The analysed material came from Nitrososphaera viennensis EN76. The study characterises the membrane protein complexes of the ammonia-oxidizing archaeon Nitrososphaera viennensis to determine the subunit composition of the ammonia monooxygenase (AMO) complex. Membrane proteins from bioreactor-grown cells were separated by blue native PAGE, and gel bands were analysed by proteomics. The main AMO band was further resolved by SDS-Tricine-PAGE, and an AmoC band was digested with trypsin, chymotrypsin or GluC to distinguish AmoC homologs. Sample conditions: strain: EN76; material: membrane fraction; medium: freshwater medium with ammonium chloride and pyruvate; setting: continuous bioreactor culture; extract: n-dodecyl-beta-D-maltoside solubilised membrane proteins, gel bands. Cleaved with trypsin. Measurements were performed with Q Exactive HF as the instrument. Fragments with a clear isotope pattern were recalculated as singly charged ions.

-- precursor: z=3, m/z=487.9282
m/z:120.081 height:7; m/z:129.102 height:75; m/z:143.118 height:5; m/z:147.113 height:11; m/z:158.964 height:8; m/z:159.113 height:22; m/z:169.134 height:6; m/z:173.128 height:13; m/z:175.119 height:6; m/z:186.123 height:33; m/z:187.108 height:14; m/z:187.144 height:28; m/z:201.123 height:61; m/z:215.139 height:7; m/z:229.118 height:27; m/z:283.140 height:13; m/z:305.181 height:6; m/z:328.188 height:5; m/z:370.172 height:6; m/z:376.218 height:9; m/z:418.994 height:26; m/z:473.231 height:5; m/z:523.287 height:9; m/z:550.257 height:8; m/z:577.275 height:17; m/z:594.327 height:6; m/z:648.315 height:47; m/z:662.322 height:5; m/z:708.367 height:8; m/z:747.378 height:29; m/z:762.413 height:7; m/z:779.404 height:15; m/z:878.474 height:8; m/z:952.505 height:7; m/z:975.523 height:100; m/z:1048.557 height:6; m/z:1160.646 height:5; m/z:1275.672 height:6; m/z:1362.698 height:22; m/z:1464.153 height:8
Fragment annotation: 120.081 imm F | 129.102 y(1)-H2O | 147.113 y(1) | 159.113 a(2) | 186.123 int. GK | 187.108 b(2) | 201.123 y(2)-NH3 | 305.181 y(3) | 376.218 y(4) | 523.287 y(5) | 594.327 y(6) | 708.367 y(7) | 779.404 y(8) | 878.474 y(9) | 975.523 y(10) | 1160.646 y(12) | 1275.672 y(13) | 1362.698 y(14)
Leading candidate: VSDGKPVANAFASAK [high, 99%]
Chemical formula: C64H104N18O21; Precursor error: +0.3 ppm; Intensity explained: 59%; Bonds covered: 12 of 14; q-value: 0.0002; From protein: Uncharacterized protein (NVIE_014340, A0A060HK50); Position in protein: 65-79; Residues whose order the peaks leave open: G4-K5, S13-A14